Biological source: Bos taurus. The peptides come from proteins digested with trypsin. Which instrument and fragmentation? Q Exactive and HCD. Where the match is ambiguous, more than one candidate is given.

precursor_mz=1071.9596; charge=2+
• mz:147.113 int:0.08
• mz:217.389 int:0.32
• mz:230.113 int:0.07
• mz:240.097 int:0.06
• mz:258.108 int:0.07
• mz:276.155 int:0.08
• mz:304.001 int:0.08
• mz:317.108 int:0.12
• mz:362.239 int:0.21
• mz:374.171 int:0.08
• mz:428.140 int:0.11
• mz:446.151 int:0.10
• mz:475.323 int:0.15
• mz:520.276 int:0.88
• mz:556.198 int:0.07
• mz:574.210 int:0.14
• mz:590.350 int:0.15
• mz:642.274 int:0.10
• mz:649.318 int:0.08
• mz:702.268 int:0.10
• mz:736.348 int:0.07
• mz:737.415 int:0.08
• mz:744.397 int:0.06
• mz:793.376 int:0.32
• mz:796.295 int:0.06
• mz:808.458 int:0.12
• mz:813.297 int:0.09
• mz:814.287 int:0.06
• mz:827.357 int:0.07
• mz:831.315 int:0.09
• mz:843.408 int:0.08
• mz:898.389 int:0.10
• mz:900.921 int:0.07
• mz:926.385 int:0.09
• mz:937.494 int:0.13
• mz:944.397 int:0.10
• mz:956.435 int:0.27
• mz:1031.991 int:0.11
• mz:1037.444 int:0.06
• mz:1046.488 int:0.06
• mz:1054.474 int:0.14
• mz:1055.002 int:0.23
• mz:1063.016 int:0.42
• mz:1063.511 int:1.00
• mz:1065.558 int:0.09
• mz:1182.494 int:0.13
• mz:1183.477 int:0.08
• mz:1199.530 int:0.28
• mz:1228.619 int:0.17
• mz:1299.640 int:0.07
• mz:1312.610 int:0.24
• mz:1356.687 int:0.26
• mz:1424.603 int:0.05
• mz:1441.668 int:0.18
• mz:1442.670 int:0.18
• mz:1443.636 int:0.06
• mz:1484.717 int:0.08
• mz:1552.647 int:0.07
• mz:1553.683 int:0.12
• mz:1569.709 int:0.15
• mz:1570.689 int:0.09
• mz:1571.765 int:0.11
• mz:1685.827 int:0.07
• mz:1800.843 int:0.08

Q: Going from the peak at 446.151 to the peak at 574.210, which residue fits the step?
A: Taking the difference yields 128.059, in agreement with glutamine (Q), residue mass 128.059.

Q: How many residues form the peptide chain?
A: 19 residues.

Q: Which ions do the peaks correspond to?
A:
m/z 147.113: y_1+
m/z 240.097: internal EQ-H2O
m/z 258.108: internal EQ
m/z 276.155: y_2+
m/z 317.108: b_4+
m/z 374.171: internal EPF
m/z 428.140: b_5-H2O+
m/z 446.151: b_5+
m/z 520.276: y_4+
m/z 556.198: b_6-H2O+
m/z 574.210: b_6+
m/z 649.318: y_5+
m/z 702.268: b_7+
m/z 736.348: y_6+
m/z 793.376: y_7+
m/z 813.297: b_8-H2O+
m/z 814.287: b_8-NH3+
m/z 831.315: b_8+
m/z 926.385: b_9-H2O+
m/z 944.397: b_9+
m/z 956.435: y_8+
m/z 1182.494: y_10-NH3+
m/z 1199.530: y_10+
m/z 1312.610: y_11+
m/z 1569.709: y_13+

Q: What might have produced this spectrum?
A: SGGDEQQELQDYGSEPFEK, 99%
Probably mixed in: QTIDNSQGAYQEAFDISKK, 2+, precursor 1072.02. Ions: b_2+ 230.113, y_3+ 362.239, y_4+ 475.323, y_5+ 590.350, y_6+ 737.415, y_7+ 808.458, y_8+ 937.494, y_9+ 1065.558, y_10+ 1228.619, y_12+ 1356.687, b_14+ 1553.683, y_14+ 1571.765, y_16+ 1800.843